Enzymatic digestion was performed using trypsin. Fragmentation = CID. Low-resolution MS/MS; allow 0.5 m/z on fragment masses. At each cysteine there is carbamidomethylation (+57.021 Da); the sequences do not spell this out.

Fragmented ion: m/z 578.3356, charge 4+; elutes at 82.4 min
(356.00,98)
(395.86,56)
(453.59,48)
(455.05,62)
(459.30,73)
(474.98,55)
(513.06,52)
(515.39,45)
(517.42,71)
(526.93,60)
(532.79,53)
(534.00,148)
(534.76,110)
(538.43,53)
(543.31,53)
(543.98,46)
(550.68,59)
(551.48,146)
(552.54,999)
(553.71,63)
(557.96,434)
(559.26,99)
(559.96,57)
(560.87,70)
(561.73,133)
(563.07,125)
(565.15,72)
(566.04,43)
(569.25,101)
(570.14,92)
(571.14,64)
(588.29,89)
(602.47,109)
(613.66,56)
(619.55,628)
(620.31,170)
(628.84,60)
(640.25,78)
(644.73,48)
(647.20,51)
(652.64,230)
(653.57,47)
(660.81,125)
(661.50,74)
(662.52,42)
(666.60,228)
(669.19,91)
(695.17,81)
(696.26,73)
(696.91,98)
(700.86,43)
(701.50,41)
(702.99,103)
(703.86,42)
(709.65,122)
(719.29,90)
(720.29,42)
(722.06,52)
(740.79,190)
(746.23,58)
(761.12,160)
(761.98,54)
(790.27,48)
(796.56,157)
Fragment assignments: 459.30 y4, 588.29 y5, 719.29 y6, 552.54 y10^2, 356.00 b7^2, 696.91 b13^2, 761.12 b14^2, 796.56 b15^2, 666.60 y12^2 or y18^3, 720.29 y6 M+1
Candidates, best first:
* NAKPVSILRDLIAEAMEIKAK | 99%
Modified residues: none; Error: -0.3 ppm; Intensity explained: 28%; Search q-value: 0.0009; Stretches of unproven order: N1-I7, L8-L11, I12-A13, I18-K21